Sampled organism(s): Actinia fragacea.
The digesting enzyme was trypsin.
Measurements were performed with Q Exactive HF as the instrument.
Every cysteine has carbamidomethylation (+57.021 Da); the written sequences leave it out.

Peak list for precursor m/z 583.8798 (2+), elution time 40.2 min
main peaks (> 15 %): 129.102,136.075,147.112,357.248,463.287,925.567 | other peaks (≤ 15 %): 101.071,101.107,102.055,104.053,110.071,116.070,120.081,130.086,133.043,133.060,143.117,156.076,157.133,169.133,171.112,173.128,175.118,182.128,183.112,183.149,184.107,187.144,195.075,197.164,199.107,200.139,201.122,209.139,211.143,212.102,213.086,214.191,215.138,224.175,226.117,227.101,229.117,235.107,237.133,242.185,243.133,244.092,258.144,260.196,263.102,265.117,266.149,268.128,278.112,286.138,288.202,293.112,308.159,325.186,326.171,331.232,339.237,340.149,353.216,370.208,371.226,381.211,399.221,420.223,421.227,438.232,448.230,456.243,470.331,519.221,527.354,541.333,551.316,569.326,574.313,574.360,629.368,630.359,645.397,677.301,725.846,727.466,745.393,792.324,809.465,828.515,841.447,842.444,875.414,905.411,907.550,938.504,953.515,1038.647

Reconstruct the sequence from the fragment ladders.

With a charge of 2+, the precursor at m/z 583.8798 amounts to 1165.745 Da as a neutral molecule.

The y series goes from the C-terminus, and its starting value is water plus a proton (19.018):
y1 147.112: +128.094 = K
y2 260.196: +113.084 = L/I
y3 357.248: +97.052 = P
y4 470.331: +113.083 = L/I
y5 527.354: +57.023 = G
y7 727.466: +200.112 = a gap that could be L/I + S, or T + V
y8 828.515: +101.049 = T
y9 925.567: +97.052 = P
y10 1038.647: +113.080 = L/I
Last y -> MH+ (whole peptide): 128.11 = K

b series from the N-terminal end, starting value H+ (1.007):
b2 242.185: +241.178 = a gap that could be K + L/I
b3 339.237: +97.052 = P
b ion 907.550: +568.313 = an open gap
Final b -> MH+ less water: 241.19 = a gap that could be K + L/I

Partial sequence: KLPT[200.112 Da]GLPLK. Read L as L or I.

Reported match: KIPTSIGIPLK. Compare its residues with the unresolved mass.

The gap of 200.112 is SI, calculated 200.116.
Calculated mass 1165.743 Da; observed 1165.745 Da.

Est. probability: 0.99
Annotated peaks:
147.112  y1
260.196  y2
357.248  y3
470.331  y4
527.354  y5
727.466  y7
828.515  y8
925.567  y9
463.287  y9++
1038.647  y10
242.185  b2
339.237  b3
907.550  b9
129.102  y1-H2O
130.086  y1-NH3
224.175  b2-H2O
101.107  a1
214.191  a2
258.144  internal-SIG
268.128  internal-PTS-H2O
286.138  internal-PTS
371.226  internal-SIGI
399.221  internal-IPTS
456.243  internal-PTSIG
569.326  internal-PTSIGI